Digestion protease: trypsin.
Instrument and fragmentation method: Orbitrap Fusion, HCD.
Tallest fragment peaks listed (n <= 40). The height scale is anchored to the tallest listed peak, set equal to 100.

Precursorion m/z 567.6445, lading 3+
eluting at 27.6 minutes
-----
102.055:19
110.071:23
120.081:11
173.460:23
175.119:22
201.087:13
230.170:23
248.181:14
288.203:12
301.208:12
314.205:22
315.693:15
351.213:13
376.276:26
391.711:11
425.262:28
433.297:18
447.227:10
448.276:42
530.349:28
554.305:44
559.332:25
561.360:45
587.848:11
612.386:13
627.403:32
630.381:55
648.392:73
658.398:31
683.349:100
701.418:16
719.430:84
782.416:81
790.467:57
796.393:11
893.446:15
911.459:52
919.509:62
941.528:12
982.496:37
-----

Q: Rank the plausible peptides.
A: (+229.16)-AFLSAAEVEEHLR [0.99]

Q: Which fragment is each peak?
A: y5 = 683.35; b5 = 719.43; y6 = 782.42; b4 = 648.39; b7 = 919.51; b6 = 790.47; b4-H2O = 630.38; y7 = 911.46; b3 = 561.36; y4 = 554.31; b2 = 448.28; y8 = 982.50; y3 = 425.26; tag ion = 230.17; Imm-H = 110.07; y1 = 175.12; Imm-E = 102.06; b5-H2O = 701.42; y7-H2O = 893.45; internal AE = 201.09; y2 = 288.20; b1 = 301.21; Imm-F = 120.08; y6++ = 391.71; y7-H2O++ = 447.23

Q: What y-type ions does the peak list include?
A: y1, y2, y3, y4, y5, y6, y7 and y8.